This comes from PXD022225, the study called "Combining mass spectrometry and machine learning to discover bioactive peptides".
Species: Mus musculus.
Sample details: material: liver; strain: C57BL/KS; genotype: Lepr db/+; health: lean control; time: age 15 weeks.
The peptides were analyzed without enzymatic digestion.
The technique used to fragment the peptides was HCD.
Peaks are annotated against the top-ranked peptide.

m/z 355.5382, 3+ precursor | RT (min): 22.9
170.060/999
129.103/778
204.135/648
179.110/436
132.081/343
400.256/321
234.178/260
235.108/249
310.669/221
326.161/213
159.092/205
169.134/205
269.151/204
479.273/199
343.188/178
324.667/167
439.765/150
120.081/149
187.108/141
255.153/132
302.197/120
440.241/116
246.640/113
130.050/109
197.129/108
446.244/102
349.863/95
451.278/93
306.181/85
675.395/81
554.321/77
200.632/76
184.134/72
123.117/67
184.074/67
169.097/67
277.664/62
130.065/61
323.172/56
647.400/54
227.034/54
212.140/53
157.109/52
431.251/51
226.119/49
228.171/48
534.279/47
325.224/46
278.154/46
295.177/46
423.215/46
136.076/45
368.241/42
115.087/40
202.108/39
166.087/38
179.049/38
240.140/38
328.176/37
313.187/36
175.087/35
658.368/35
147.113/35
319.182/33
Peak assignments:
  204.135 y2
  400.256 y4
  326.161 b2-NH3
  159.092 Imm-W
  269.151 b4(2+)
  479.273 int RPPQ
  343.188 b2
  324.667 b5-NH3(2+)
  439.765 y8(2+)
  187.108 y2-NH3
  440.241 b3
  349.863 p-NH3(3+)
  200.632 y4(2+)
  323.172 int PPQ
  431.251 y8-NH3(2+)
  325.224 int PVK
  423.215 b3-NH3
  313.187 y6(2+)
ID: WRPPQPVKG (confidence 99%)
Modifications: none | Formula: C50H77N15O11 | Precursor error: +0.1 ppm | Bonds covered: 6 of 8 | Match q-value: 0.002 | Protein's organism: Mus musculus | Precursor neutral mass: 1063.593 Da | Order taken from the database: P6-V7, K8-G9